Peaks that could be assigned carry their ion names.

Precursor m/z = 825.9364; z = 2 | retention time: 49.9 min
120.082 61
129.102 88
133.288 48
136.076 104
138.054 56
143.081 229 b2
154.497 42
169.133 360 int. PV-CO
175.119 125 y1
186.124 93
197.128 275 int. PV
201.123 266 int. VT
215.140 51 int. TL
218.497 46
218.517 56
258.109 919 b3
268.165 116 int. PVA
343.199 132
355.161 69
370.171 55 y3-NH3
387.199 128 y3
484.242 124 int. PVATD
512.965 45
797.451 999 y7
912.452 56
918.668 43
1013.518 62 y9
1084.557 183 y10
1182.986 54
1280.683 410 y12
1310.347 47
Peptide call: AADIPVATDPVTLPDR (99%)
PTMs: none
Formula: C72H119N19O25
Mass error: -2.5 ppm
Share of listed intensity explained: 81%
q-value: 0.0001
Measured neutral mass: 1649.858 Da
Peptide ends: one end was not made by the enzyme
Order not fixed by the main ion series: P5-V6, T8-D9, P10-L13, P14-D15

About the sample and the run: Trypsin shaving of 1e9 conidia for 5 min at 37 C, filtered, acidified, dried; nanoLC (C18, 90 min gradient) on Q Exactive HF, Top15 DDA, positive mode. Sample conditions: material: conidial surface peptides (trypsin shaving); medium: potato dextrose agar. Proteins were proteolysed with trypsin. The measurements were made on Q Exactive HF.